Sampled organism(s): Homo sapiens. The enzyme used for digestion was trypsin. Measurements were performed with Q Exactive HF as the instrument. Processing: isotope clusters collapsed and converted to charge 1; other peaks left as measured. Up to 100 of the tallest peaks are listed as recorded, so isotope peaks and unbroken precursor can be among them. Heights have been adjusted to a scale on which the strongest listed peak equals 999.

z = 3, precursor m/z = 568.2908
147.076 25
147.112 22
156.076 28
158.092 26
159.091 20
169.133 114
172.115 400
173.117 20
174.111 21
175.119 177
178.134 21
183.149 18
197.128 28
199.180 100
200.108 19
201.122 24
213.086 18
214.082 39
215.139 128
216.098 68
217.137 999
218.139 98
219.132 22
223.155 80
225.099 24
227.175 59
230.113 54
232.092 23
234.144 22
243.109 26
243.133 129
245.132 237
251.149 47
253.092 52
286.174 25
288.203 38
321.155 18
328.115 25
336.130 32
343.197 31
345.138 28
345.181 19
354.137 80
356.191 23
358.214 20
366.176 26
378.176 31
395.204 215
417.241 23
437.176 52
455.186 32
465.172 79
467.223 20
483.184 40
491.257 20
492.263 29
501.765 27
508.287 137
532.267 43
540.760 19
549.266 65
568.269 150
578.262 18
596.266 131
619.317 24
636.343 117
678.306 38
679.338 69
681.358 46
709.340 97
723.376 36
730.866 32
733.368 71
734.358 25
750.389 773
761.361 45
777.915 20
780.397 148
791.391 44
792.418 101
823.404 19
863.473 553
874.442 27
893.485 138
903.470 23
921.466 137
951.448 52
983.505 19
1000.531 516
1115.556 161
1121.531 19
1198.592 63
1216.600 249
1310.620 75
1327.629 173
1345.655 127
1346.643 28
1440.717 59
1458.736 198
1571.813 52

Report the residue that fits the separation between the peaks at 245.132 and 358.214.
Peak-to-peak difference 113.082; matches leucine or isoleucine (L/I), residue mass 113.084.

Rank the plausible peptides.
1. MLLETDHINQIGYR: near certain, 99%

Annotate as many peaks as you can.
[(175.119, "y1"), (395.204, "y3"), (508.287, "y4"), (636.343, "y5"), (750.389, "y6"), (863.473, "y7"), (1000.531, "y8"), (1115.556, "y9"), (1216.600, "y10"), (1345.655, "y11"), (1458.736, "y12"), (1571.813, "y13"), (245.132, "b2"), (358.214, "b3"), (158.092, "y1-NH3"), (321.155, "y2-NH3"), (378.176, "y3-NH3"), (491.257, "y4-NH3"), (619.317, "y5-NH3"), (733.368, "y6-NH3"), (983.505, "y8-NH3"), (1198.592, "y10-H2O"), (1327.629, "y11-H2O"), (1440.717, "y12-H2O"), (217.137, "a2"), (199.180, "int LL-CO"), (215.139, "int LE-CO"), (223.155, "int HI-CO"), (225.099, "int DH-CO"), (227.175, "int LL"), (243.109, "int NQ"), (243.133, "int LE"), (251.149, "int HI"), (253.092, "int DH"), (336.130, "int TDH-H2O"), (354.137, "int TDH"), (356.191, "int INQ"), (366.176, "int DHI"), (467.223, "int TDHI"), (483.184, "int ETDH"), (218.139, "a2 isotope")]

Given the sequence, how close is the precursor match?
Error in ppm: -0.2 (calculated m/z 568.2909).